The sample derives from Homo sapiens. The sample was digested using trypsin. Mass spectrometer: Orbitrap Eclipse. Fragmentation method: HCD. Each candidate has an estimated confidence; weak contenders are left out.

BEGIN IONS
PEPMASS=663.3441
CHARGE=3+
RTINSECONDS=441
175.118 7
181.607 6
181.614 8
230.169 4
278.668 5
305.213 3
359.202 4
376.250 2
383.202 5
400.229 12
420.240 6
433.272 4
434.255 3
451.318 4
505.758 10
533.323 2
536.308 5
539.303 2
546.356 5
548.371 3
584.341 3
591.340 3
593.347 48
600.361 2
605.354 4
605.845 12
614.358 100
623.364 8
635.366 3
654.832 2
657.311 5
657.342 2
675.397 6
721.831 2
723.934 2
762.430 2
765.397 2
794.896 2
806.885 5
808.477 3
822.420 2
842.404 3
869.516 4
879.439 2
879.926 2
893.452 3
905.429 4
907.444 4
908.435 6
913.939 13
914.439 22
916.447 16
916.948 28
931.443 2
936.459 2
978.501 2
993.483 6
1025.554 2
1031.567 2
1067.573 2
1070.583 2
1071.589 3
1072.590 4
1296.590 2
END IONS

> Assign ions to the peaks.
mz,ion
175.118,y1
278.668,y5²⁺
305.213,intact tag
376.250,b1
383.202,y4-NH3
400.229,y4
433.272,b2
505.758,y11²⁺
539.303,y5-NH3
546.356,b3
657.311,y14²⁺
657.342,p-H2O³⁺
675.397,b4
721.831,y15²⁺
762.430,b5
765.397,y7-NH3
794.896,b14²⁺
806.885,y17²⁺
822.420,y8-NH3
879.439,y9-NH3
907.444,b17²⁺
936.459,y10-NH3
978.501,b7
993.483,y11-NH3
1296.590,y14-NH3

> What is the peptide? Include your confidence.
(+304.21)-AGLESSEGGGGPERPGAR - 90%